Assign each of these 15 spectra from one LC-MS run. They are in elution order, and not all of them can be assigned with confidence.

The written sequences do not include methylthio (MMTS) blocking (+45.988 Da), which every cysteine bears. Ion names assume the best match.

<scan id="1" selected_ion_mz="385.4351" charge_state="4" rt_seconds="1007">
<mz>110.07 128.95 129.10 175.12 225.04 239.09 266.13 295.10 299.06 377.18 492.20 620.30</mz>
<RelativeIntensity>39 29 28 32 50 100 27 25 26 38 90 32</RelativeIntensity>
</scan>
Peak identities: y1 = 175.12; y3 = 377.18; y4 = 492.20; y5 = 620.30; imm H = 110.07
Shortlist:
#1 TPHQTQPEKDSDR (very likely, 90%)
Modifications: none
Mass error: -0.5 ppm
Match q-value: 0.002

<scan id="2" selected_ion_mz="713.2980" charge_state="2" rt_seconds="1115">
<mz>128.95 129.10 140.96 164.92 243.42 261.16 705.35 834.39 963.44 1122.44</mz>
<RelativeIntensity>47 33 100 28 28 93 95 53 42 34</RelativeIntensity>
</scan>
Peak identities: y2 = 261.16; y7 = 705.35; y8 = 834.39; y9 = 963.44; y1-18 = 129.10
Shortlist:
#1 NSM(ox)NEESSGNVNK (very likely, 90%)
Modifications: oxidation on M3
Mass error: -1.6 ppm
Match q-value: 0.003

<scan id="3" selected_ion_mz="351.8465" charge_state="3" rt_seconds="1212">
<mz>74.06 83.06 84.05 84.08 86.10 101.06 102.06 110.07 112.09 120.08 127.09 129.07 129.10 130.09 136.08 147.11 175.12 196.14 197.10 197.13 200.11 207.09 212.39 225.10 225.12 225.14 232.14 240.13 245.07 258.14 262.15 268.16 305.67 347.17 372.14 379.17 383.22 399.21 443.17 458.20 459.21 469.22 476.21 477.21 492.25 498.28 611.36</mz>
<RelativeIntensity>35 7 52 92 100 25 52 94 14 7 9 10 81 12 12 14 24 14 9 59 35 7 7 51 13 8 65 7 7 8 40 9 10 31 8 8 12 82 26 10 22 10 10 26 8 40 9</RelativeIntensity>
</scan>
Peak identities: y1 = 175.12; y2 = 262.15; y3 = 399.21; y3^2 = 200.11; y4 = 498.28; y5 = 611.36; b2 = 225.10; b3 = 372.14; b4 = 443.17; b2-18 = 207.09; b4-64 = 379.17; a2 = 197.10; int(HM(ox)AL) = 469.22; imm L/I = 86.10; imm H = 110.07; imm R-17 = 112.09
Shortlist:
#1 SHM(ox)ALVHSR (near certain, 99%)
Modifications: oxidation on M3
Mass error: -0.8 ppm
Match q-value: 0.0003

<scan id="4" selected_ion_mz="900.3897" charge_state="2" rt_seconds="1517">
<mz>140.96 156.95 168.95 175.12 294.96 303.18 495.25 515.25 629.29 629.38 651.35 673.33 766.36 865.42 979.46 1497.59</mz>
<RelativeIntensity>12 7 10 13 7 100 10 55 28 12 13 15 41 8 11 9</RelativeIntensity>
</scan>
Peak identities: y1 = 175.12; y2 = 303.18; y4 = 515.25; y5 = 629.29; y6 = 766.36; y7 = 865.42; y8 = 979.46; b13 = 1497.59
Shortlist:
#1 ETNNNTM(ox)NVHNPDQR (near certain, 99%)
Modifications: oxidation on M7
Mass error: -0.2 ppm
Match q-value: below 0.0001

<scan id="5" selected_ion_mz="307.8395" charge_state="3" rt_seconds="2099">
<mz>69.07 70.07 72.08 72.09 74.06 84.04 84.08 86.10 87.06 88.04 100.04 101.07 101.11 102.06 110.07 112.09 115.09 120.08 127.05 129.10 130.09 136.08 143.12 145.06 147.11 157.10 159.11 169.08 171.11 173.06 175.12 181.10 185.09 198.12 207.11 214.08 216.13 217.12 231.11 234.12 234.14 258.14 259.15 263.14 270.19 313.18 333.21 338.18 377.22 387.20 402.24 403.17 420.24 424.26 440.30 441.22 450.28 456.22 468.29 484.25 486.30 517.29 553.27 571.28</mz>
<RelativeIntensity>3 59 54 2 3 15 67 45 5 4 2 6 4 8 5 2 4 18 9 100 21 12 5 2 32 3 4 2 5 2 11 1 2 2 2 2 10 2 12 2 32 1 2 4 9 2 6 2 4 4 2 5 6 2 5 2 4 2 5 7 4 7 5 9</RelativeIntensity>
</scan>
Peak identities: y1 = 147.11; y1^2 = 74.06; y2 = 234.14; y3 = 333.21; y4 = 420.24; y5 = 517.29; y5^2 = 259.15; y1-18 = 129.10; y1-17 = 130.09; y2-18 = 216.13; y2-17 = 217.12; y4-18 = 402.24; b3-18 = 387.20; b4-18 = 484.25; b5-18 = 571.28; a1 = 102.06; a3 = 377.22; int(PS-28) = 157.10; int(PS) = 185.09; int(KPS) = 313.18; imm P = 70.07; imm V = 72.08; imm E-18 = 84.04; imm K-17 = 84.08; imm K = 101.11; imm F = 120.08
Shortlist:
#1 EFKPSVSK (near certain, 99%)
Modifications: none
Mass error: -0.1 ppm
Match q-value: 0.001

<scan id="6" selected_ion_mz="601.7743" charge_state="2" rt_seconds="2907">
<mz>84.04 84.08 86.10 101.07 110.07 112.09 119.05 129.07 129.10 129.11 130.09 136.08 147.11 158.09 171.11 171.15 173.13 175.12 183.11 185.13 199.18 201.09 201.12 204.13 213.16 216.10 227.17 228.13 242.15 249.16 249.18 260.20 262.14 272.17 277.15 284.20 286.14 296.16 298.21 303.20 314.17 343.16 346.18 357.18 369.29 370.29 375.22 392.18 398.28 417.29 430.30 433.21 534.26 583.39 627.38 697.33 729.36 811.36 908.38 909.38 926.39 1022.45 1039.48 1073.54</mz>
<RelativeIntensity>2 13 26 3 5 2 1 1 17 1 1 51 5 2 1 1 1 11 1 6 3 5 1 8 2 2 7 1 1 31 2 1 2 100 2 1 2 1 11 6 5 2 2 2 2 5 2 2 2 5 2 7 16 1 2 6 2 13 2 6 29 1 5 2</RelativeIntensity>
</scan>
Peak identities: y1 = 175.12; y3 = 346.18; y4 = 433.21; y5 = 534.26; y6 = 697.33; y7 = 811.36; y8 = 926.39; y9 = 1039.48; b2 = 277.15; b3 = 392.18; y1-17 = 158.09; y8-18 = 908.38; y8-17 = 909.38; y9-17 = 1022.45; a2 = 249.16; int(LDN) = 343.16; imm L/I = 86.10; imm R-17 = 112.09; imm Y = 136.08
Shortlist:
#1 YLDNYTSGNR (near certain, 99%)
Modifications: none
Mass error: -1.9 ppm
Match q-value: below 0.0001

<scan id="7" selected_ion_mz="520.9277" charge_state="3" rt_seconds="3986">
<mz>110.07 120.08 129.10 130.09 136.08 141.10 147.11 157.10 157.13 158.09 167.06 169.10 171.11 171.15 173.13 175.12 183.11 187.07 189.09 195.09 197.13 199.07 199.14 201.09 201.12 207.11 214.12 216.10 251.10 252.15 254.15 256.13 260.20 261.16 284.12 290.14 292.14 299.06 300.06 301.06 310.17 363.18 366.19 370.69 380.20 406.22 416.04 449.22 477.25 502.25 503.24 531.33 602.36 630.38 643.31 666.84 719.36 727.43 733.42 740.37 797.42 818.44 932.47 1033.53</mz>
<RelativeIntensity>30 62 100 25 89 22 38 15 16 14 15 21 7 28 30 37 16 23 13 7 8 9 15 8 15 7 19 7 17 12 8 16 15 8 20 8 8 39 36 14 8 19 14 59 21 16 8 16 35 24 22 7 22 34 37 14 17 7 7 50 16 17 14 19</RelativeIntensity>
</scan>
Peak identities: y1 = 175.12; y2 = 290.14; y4 = 531.33; y5 = 602.36; y7 = 818.44; y8 = 932.47; y9 = 1033.53; y12^2 = 666.84; y1-17 = 158.09
Shortlist:
#1 MPADLTNSEALKDR (very likely, 90%)
Modifications: none
Mass error: -0.1 ppm
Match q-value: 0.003

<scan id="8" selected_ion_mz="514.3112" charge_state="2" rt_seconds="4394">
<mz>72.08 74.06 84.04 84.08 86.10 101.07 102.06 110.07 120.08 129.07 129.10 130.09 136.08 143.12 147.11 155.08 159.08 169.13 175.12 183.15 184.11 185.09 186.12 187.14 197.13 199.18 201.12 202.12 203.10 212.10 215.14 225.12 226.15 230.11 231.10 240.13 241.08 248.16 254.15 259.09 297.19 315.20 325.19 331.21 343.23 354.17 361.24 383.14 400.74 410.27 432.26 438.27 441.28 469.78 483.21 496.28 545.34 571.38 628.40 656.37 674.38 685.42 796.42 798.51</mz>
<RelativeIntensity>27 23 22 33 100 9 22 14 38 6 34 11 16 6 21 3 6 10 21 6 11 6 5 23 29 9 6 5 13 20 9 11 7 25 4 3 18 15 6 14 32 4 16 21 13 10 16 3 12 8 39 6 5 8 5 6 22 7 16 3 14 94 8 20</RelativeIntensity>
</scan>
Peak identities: y1 = 147.11; y2 = 248.16; y3 = 361.24; y5 = 571.38; y6 = 628.40; y7 = 685.42; y8 = 798.51; b2 = 129.07; b3 = 230.11; y1-18 = 129.10; y1-17 = 130.09; y9-18^2 = 441.28; y10-18^2 = 469.78; b3-18 = 212.10; b4-18 = 325.19; a2 = 101.07; a3 = 202.12; imm T = 74.06; imm K-17 = 84.08; imm L/I = 86.10
Shortlist:
#1 AGTLGGPILTK (near certain, 99%)
Modifications: none
Mass error: +0.5 ppm
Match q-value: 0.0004

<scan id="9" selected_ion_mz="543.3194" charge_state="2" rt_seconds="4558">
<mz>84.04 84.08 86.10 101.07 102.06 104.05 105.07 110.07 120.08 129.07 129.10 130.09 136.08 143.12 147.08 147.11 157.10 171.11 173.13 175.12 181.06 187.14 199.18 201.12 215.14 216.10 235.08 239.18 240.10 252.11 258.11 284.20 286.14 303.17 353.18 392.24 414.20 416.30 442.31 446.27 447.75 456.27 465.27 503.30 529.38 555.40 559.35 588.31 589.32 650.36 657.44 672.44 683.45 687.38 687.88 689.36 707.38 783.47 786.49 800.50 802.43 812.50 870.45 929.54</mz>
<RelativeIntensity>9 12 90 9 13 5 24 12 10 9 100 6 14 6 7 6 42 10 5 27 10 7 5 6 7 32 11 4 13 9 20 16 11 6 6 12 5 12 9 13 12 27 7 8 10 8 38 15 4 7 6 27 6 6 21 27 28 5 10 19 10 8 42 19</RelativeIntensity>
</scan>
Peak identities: y1 = 147.11; y7 = 588.31; y8 = 689.36; y9 = 802.43; b2 = 171.11; b3 = 284.20; y1-18 = 129.10; y1-17 = 130.09; a2 = 143.12; imm K-17 = 84.08; imm L/I = 86.10
Shortlist:
#1 LGLLTGANAAGK (very likely, 90%)
Modifications: none
Mass error: +0.2 ppm
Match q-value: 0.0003

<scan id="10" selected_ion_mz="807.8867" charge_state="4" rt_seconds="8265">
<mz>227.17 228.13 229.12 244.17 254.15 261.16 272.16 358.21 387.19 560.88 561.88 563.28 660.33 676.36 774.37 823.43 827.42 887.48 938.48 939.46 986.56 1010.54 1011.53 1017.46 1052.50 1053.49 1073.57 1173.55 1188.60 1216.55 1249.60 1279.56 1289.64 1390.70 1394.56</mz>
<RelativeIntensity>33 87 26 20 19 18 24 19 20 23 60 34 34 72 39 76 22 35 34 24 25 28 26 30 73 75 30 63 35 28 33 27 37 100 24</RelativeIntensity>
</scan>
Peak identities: y5 = 660.33; y6 = 774.37; y8 = 1017.46; y10 = 1279.56; y11 = 1394.56; b2 = 228.13
Shortlist:
#1 NIDISALAPNKNDFHAIDFDNENDEQLR (toss-up, 60%)

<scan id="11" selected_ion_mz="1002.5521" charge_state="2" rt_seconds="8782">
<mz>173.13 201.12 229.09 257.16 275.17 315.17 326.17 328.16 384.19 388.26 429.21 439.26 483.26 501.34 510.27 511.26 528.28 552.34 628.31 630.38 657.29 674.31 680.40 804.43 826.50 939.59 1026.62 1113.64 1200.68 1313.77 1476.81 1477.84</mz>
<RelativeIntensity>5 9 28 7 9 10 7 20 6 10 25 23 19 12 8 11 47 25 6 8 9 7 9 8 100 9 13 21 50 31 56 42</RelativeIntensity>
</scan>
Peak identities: y2 = 275.17; y3 = 388.26; y4 = 501.34; y5 = 630.38; y7 = 826.50; y8 = 939.59; y9 = 1026.62; y10 = 1113.64; y11 = 1200.68; y12 = 1313.77; y13 = 1476.81; b2 = 201.12; b3 = 315.17; b4 = 429.21; b5 = 528.28; b7 = 804.43; y2-18 = 257.16; b5-18 = 510.27; b5-17 = 511.26; b6-17 = 674.31; a2 = 173.13; int(NN) = 229.09; int(PVE) = 326.17; int(NNV) = 328.16; int(IPVE) = 439.26; int(PVELI) = 552.34; int(PVELIQ) = 680.40
Shortlist:
#1 SLNNVYLSSSIPVELIQK (near certain, 99%)
Modifications: none
Mass error: -2.1 ppm
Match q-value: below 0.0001

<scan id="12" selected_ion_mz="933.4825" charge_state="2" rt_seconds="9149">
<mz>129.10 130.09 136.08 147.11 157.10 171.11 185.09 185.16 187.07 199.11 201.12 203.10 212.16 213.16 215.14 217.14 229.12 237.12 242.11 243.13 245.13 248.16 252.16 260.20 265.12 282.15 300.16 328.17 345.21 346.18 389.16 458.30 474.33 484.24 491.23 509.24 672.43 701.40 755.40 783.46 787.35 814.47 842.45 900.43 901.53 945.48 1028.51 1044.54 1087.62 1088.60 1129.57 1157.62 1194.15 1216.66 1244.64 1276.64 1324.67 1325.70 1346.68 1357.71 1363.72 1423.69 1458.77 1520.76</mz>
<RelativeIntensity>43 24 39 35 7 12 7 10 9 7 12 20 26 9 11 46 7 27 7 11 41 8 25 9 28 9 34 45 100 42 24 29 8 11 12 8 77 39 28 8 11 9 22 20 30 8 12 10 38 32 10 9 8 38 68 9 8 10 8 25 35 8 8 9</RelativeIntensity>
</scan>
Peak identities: y1 = 147.11; y2 = 248.16; y3 = 345.21; y4 = 458.30; y7 = 814.47; y11 = 1244.64; y12 = 1357.71; y13 = 1520.76; b2 = 245.13; b3 = 346.18; b4 = 509.24; y1-18 = 129.10; y1-17 = 130.09; b3-18 = 328.17; b4-18 = 491.23; a2 = 217.14; imm Y = 136.08
Shortlist:
#1 MLTYISDDLLNEIPTK (near certain, 99%)
Modifications: none
Mass error: +0.7 ppm
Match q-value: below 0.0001

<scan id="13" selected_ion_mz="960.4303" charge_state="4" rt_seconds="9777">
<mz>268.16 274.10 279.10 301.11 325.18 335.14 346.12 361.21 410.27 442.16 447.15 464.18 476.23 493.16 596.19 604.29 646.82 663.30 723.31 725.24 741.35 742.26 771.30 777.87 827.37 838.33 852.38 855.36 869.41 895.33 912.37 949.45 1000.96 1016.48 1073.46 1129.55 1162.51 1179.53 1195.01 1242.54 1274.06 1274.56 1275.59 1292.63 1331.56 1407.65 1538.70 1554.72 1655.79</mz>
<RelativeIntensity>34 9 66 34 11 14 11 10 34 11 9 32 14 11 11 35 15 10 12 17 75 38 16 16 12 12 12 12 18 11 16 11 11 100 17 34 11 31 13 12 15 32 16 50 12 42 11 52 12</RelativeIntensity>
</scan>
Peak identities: y3 = 361.21; y4 = 476.23; y5 = 604.29; y6 = 741.35; y7 = 869.41; y8 = 1016.48; y9 = 1129.55; y10^2 = 646.82; y11 = 1407.65; y12 = 1554.72; y12^2 = 777.87; y15^2 = 949.45; y17^2 = 1073.46; y19^2 = 1195.01; y21^2 = 1274.06; b2 = 279.10; b3 = 442.16; b6 = 742.26; b7 = 855.36; b8 = 912.37; b11 = 1179.53; b12 = 1292.63; y7-17 = 852.38; b5-17 = 596.19; b6-17 = 725.24; b7-17 = 838.33; b8-17 = 895.33; b11-17 = 1162.51; b12-17 = 1275.59; int(IGP) = 268.16; int(SAD) = 274.10; int(GNE) = 301.11; int(GPLG) = 325.18; int(YGN) = 335.14; int(TDE) = 346.12; int(YGNE) = 464.18; int(M(ox)TDE) = 493.16; y21^2 iso1 = 1274.56
Shortlist:
#1 DYYGNEIGPLGISADQM(ox)TDEVFDYIFQHQDDVK (near certain, 99%)
Modifications: oxidation on M17
Mass error: -1.9 ppm
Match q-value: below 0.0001

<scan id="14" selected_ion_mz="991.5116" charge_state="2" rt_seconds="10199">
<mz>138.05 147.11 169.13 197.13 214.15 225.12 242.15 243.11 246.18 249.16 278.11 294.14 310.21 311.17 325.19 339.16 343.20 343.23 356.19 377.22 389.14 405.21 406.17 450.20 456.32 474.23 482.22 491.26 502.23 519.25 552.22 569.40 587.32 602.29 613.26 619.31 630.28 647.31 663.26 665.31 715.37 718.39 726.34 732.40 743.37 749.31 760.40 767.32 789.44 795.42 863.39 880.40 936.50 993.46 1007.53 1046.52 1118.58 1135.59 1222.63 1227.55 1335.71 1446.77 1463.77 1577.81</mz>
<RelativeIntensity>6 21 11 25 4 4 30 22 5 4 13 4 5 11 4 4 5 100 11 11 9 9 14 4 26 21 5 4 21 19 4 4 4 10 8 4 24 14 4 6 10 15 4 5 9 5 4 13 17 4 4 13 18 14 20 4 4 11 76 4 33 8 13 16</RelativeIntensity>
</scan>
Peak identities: y1 = 147.11; y2 = 246.18; y3 = 343.23; y4 = 456.32; y5 = 569.40; y6 = 718.39; y7 = 789.44; y8 = 936.50; y9 = 1007.53; y10 = 1135.59; y11 = 1222.63; y12 = 1335.71; y13 = 1463.77; y14 = 1577.81; b3 = 242.15; b4 = 405.21; b5 = 519.25; b6 = 647.31; b7 = 760.40; b10 = 1046.52; y10-17 = 1118.58; b5-17 = 502.23; b6-17 = 630.28; b7-17 = 743.37; a3 = 214.15; a4 = 377.22; a5 = 491.26; a6 = 619.31; a7 = 732.40; int(PV-28) = 169.13; int(PV) = 197.13; int(NQ) = 243.11; int(YN) = 278.11; int(LPV) = 310.21; int(NQI) = 356.19; int(YNQ) = 406.17
Shortlist:
#1 AGLYNQISQAFACLLPVK (near certain, 99%)
Modifications: only the fixed ones
Mass error: -4.0 ppm
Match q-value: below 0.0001

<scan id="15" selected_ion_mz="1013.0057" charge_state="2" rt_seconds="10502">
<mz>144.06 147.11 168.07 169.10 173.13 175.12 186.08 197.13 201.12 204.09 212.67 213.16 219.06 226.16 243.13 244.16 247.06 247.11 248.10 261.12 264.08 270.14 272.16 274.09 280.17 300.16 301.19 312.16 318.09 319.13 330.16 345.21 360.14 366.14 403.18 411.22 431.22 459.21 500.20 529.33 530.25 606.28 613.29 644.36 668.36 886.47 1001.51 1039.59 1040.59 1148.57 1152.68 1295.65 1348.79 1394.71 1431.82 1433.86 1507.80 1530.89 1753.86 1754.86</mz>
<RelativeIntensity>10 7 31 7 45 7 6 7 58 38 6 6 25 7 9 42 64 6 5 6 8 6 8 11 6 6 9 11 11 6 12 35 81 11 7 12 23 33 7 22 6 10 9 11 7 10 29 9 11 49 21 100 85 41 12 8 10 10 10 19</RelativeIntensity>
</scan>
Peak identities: y1 = 147.11; y2 = 244.16; y3 = 345.21; y5 = 529.33; y6 = 644.36; y9 = 1001.51; y10 = 1148.57; y11 = 1295.65; y12 = 1394.71; y13 = 1507.80; y15 = 1753.86; b2 = 201.12; b3 = 272.16; y2-18 = 226.16; b5-18 = 500.20; b6-18 = 613.29; a2 = 173.13; int(AP) = 169.10; int(LV) = 213.16; int(PC-28) = 219.06; int(EI) = 243.13; int(PC) = 247.06; int(IDA) = 300.16; int(APC) = 318.09; int(PCL) = 360.14; int(PCLV) = 459.21; int(PCLVF) = 606.28; y15 iso1 = 1754.86
Shortlist:
#1 SLAPCLVFFDEIDAITPK (near certain, 99%)
Modifications: only the fixed ones
Mass error: -1.5 ppm
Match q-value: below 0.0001

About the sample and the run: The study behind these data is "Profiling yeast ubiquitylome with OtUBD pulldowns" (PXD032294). Material from Saccharomyces cerevisiae was analysed. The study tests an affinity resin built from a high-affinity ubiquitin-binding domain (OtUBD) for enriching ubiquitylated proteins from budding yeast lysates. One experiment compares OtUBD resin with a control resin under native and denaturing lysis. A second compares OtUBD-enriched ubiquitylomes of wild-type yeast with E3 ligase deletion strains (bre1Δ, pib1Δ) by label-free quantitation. Experimental condition: material: whole cell lysate, affinity pulldown eluate; medium: YPD; time: mid-exponential phase. Digested with trypsin. The mass spectrometer was Q Exactive.